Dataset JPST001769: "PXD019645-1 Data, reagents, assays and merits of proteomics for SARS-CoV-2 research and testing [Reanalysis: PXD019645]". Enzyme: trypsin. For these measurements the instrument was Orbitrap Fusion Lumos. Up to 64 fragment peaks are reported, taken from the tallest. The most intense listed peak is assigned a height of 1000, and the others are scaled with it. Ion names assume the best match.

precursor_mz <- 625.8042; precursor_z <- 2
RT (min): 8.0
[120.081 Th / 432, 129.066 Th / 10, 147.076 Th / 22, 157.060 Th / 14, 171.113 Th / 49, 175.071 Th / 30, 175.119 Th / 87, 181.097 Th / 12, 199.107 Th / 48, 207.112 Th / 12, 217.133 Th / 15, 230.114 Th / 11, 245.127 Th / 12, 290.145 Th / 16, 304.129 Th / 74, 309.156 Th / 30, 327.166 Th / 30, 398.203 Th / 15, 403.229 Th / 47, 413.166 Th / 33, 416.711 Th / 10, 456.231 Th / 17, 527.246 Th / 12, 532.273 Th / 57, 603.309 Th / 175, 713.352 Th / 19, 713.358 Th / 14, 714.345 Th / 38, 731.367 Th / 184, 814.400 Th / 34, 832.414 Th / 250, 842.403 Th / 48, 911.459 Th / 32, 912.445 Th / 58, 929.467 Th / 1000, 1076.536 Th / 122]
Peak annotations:
  120.081 immonium F
  147.076 a2
  157.060 b2-H2O
  171.113 int(PT-CO)
  175.071 b2
  175.119 y1
  181.097 int(PT-H2O)
  199.107 int(PT)
  217.133 int(FP-CO)
  230.114 int(TQ)
  245.127 int(FP)
  290.145 y2
  304.129 b3-H2O
  309.156 int(PTQ-H2O)
  327.166 int(PTQ)
  398.203 int(PTQA)
  403.229 y3
  416.711 y7^2
  456.231 y8-H2O^2
  527.246 int(PTQAE)
  532.273 y4
  603.309 y5
  713.358 y6-H2O
  714.345 y6-NH3
  731.367 y6
  814.400 y7-H2O
  832.414 y7
  911.459 y8-H2O
  912.445 y8-NH3
  929.467 y8
  1076.536 y9
Plausible peptides:
#1 SSFPTQAELDR [confident]
Mods: none
Molecular formula: C53H83N15O20
Order not shown by the fragments: none